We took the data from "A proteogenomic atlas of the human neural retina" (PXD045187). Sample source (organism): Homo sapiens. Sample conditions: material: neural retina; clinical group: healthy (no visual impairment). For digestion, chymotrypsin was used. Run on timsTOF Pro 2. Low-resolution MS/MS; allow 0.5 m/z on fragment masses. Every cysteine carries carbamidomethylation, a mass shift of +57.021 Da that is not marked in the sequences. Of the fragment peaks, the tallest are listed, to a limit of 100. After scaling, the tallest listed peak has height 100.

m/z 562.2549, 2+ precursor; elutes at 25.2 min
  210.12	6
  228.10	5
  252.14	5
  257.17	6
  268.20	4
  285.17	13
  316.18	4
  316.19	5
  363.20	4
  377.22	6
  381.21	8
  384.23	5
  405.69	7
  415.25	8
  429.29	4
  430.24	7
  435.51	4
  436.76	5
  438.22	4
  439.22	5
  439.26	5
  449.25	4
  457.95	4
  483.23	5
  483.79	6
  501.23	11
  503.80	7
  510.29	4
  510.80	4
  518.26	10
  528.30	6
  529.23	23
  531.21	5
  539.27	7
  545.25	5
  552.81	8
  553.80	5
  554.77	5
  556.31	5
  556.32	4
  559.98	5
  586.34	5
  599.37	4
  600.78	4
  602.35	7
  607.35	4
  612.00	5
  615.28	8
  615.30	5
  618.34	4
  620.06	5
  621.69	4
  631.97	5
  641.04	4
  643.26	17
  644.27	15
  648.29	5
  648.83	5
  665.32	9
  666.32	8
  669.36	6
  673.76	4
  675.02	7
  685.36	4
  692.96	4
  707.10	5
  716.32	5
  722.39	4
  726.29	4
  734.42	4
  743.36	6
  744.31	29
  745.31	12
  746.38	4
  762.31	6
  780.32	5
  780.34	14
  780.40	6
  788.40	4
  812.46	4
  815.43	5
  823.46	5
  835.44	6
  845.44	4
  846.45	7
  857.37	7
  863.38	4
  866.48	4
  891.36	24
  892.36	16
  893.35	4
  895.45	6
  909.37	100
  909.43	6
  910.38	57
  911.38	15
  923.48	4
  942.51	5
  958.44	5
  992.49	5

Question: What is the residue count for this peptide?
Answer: 9 residues long.

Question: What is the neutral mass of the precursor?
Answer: 1122.495 Da, where the mass equals 2 times (m/z − 1.00728).

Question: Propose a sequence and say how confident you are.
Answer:
1. TIEDFHNTF | 99%

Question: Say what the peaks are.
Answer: 316.19 a3, 381.21 y3, 501.23 y4-NH3, 518.26 y4, 648.29 y5-NH3, 665.32 y5, 743.36 b6, 762.31 y6-H2O, 780.34 y6, 857.37 b7, 891.36 y7-H2O, 909.37 y7, 958.44 b8

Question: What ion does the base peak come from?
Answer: Ion y7 is the peak at m/z 909.37: the last 7 residues (EDFHNTF), charge 1+.

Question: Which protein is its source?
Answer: Ubiquitin thioesterase OTUB1 (OTUB1, Q96FW1), residues 134 to 142.